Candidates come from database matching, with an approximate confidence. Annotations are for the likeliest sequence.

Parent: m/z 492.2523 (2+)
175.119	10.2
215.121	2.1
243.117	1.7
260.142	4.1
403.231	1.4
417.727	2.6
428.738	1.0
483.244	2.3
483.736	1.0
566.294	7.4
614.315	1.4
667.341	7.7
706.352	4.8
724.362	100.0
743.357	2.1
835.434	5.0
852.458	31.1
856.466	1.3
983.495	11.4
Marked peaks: 175.119 (y(1)); 403.231 (y(3)); 566.294 (y(4)); 667.341 (y(5)); 724.362 (y(6)); 852.458 (y(7)); 260.142 (b(2)); 706.352 (y(6)-H2O); 835.434 (y(7)-NH3); 417.727 (y(7)-H2O²⁺); 243.117 (b(2)-NH3); 483.244 (p-H2O²⁺); 483.736 (p-NH3²⁺); 983.495 (p)
Suggested sequence: MKGTYVER
Reliability: high, 99%
Modifications: none
Chemical formula: C42H70N12O13S
Error: -0.6 ppm
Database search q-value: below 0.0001
From protein: U1 small nuclear ribonucleoprotein A (Snrpa, Q62189)
Location: 103-110
Species: Mus musculus

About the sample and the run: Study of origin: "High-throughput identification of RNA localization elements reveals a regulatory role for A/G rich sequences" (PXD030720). The sample comes from Mus musculus. Protein digestion was performed with trypsin. Mass spectrometer used: Q Exactive HF. Processing: isotope clusters collapsed and converted to charge 1; other peaks left as measured.